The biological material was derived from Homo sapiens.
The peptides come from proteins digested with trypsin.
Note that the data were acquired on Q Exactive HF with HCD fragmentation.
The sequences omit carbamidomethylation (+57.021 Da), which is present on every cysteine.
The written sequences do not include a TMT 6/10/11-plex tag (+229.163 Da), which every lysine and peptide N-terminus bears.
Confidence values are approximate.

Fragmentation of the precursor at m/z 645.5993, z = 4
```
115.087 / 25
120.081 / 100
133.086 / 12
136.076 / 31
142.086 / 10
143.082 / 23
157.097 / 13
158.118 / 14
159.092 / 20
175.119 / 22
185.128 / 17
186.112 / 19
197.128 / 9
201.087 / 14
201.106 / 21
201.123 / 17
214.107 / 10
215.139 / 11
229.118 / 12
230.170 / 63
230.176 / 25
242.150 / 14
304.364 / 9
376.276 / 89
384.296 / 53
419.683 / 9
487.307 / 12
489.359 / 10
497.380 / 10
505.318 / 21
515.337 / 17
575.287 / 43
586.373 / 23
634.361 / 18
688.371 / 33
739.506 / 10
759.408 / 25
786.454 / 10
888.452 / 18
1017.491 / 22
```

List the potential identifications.
DTELAEELLQWFLQEEK
Estimated probability: 99%

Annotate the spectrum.
120.08 F immonium | 159.09 W immonium | 185.13 int(LA) | 201.09 int(AE) | 230.17 cleaved tag | 242.15 int(LQ) | 376.28 y_1 | 487.31 y_2-H2O | 505.32 y_2 | 575.29 b_3 | 634.36 y_3 | 688.37 b_4 | 759.41 b_5 | 888.45 b_6 | 1017.49 b_7

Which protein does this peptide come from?
Clathrin heavy chain 1 (CLTC, Q00610), residues 1546 to 1562.

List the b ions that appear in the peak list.
b3, b4, b5, b6 and b7.